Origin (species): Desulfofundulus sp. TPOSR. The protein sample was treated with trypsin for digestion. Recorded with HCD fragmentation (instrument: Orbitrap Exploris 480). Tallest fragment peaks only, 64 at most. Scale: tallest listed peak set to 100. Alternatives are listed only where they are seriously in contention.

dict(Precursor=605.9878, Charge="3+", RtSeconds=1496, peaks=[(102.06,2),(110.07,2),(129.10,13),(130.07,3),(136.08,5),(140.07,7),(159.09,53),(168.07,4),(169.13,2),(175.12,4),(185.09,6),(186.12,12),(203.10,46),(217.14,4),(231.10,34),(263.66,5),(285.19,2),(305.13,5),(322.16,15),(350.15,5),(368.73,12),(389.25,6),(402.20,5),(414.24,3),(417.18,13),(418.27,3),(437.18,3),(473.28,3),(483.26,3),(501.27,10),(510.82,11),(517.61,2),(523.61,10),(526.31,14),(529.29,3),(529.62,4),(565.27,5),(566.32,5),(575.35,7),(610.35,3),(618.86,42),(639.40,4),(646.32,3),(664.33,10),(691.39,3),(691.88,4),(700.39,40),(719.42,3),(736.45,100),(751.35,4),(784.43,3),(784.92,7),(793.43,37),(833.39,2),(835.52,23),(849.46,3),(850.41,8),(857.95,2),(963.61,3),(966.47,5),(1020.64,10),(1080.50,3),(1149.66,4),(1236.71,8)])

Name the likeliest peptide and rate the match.
TEWYSEGKVPLHTLR, probability 0.99

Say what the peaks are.
- y1, 175.12
- y3, 389.25
- y4, 526.31
- y4²⁺, 263.66
- y5, 639.40
- y6, 736.45
- y6²⁺, 368.73
- y7, 835.52
- y7²⁺, 418.27
- y8, 963.61
- y9, 1020.64
- y9²⁺, 510.82
- y10²⁺, 575.35
- y11, 1236.71
- y11²⁺, 618.86
- y12²⁺, 700.39
- y13²⁺, 793.43
- y13³⁺, 529.29
- y14²⁺, 857.95
- b2, 231.10
- b3, 417.18
- b9, 1080.50
- y3-H2O²⁺, 186.12
- y6-NH3, 719.42
- y12-H2O²⁺, 691.39
- y12-NH3²⁺, 691.88
- y13-H2O²⁺, 784.43
- y13-NH3²⁺, 784.92
- a2, 203.10
- internal GKV, 285.19
- internal WY-CO, 322.16
- internal WY, 350.15
- internal SEGK, 402.20
- internal EGKV, 414.24
- imm(E), 102.06
- imm(H), 110.07
- imm(Y), 136.08
- imm(W), 159.09
- y13³⁺ 13C, 529.62